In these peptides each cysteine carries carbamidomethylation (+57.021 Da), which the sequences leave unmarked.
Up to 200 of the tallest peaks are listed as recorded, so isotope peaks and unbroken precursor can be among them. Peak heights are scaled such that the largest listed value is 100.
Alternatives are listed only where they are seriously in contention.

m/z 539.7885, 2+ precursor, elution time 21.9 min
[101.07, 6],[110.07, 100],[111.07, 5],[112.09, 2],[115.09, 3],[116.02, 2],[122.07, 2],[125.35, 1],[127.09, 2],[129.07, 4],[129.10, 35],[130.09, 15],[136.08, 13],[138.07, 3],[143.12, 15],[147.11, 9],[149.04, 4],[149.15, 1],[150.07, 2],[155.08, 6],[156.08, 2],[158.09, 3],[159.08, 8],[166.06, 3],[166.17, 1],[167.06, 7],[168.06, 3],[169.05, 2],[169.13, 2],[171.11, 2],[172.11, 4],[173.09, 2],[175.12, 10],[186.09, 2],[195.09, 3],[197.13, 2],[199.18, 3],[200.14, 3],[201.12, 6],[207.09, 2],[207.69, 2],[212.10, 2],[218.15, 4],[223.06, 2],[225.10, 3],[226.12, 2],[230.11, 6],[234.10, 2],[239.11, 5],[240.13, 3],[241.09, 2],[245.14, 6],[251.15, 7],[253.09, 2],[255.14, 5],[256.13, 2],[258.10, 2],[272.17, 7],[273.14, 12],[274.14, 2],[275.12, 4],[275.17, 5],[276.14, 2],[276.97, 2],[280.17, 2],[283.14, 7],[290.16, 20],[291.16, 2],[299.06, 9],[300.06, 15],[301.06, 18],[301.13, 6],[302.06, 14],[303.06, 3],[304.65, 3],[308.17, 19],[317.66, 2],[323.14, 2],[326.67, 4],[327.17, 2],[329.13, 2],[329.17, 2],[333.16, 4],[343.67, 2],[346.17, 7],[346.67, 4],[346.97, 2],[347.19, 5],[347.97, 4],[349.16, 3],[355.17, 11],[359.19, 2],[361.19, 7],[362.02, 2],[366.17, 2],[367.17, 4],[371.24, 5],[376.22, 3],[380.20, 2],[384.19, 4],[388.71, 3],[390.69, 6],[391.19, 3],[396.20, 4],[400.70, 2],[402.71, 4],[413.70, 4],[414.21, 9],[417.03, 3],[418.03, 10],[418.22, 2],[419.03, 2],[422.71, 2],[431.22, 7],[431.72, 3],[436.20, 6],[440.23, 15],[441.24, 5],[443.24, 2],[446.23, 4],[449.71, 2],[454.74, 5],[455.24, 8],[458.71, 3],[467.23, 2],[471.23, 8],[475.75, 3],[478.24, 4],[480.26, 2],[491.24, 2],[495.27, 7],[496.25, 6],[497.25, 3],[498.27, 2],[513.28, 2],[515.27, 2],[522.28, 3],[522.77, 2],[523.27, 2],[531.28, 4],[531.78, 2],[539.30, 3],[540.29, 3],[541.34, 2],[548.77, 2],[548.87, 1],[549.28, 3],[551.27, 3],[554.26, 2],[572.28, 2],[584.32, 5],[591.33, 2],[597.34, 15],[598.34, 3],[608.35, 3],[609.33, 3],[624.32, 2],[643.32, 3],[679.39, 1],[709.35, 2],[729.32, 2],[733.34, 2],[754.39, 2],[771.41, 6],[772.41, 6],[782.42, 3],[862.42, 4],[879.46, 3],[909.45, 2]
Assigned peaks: nothing assigned
Candidate: no peptide assigned
Neutral mass: 1077.562 Da

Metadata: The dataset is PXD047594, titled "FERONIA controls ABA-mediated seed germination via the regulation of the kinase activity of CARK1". Origin (species): Arabidopsis thaliana. IP pull-down proteins on beads denatured in GdmCl, filter-aided trypsin digestion (10 kDa), C18 stage-tip desalting; nanoLC C18 90 min gradient on Q Exactive HF-X, positive DDA top-20 HCD. Sample conditions: material: immunoprecipitated protein; extract: immunoprecipitation, tryptic digest. Proteolysis was carried out with trypsin. Fragmentation method: HCD.